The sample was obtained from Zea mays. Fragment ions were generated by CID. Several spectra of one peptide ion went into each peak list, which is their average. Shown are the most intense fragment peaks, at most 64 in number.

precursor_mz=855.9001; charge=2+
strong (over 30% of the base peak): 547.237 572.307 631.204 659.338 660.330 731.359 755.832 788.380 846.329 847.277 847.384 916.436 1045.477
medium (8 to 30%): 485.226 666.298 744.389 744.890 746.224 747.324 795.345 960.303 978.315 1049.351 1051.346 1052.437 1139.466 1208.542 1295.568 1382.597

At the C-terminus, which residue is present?
The residue is arginine (R).

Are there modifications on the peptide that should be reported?
No modifications to list.

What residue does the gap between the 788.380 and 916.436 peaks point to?
The distance between the peaks is 128.056, which fits the residue mass of glutamine (Q), 128.059.

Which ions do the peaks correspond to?
572.31	y5
659.34	y6 +S
788.38	y7 +E
916.44	y8 +Q
1045.48	y9 +E
1208.54	y10 +Y
1295.57	y11 +S
1382.60	y12 +S
755.83	y13^2 +Q
666.30	b6
795.35	b7 +E
1052.44	b9 +QE
1139.47	b10 +S
747.32	y13-NH3^2
485.23	b5-H2O
660.33	y6 iso1

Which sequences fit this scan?
SLQSSYEQESPSVNR
P(correct): 99%

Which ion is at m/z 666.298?
The signal at m/z 666.298 is annotated b6: the first 6 residues (SLQSSY), charge 1+.

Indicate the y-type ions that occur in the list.
y5, y6, y7, y8, y9, y10, y11, y12 and y13.

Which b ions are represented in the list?
b6, b7, b9 and b10.